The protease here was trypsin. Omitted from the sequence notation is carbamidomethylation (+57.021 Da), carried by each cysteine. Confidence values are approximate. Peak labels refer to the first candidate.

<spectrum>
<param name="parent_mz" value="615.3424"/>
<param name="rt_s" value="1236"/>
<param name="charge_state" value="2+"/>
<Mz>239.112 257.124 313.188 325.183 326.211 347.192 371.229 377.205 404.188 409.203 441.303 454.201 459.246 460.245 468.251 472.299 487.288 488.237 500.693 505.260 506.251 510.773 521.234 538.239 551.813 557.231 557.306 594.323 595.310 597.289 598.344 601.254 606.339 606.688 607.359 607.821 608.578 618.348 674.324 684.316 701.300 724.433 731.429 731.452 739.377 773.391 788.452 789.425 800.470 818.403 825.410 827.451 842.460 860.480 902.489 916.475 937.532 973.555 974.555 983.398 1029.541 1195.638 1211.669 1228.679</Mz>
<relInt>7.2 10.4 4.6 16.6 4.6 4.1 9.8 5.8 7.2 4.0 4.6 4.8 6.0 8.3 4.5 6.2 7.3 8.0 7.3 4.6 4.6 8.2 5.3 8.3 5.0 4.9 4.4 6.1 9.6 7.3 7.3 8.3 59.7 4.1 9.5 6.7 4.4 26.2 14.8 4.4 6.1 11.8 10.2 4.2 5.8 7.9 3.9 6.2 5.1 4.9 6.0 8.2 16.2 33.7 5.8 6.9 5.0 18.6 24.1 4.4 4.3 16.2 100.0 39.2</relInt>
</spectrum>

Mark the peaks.
y3 377.205; y4 505.260; y5 618.348; y6 731.429; y7 860.480; y8 973.555; y8²⁺ 487.288; b2 257.124; y4-NH3 488.237; y7-H2O 842.460; b2-H2O 239.112; b5-H2O 594.323; b5-NH3 595.310; precursor-H2O²⁺ 606.339

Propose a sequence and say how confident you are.
QQIELLQTEK [99%]

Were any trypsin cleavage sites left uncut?
Zero.

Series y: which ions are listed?
y3, y4, y5, y6, y7 and y8.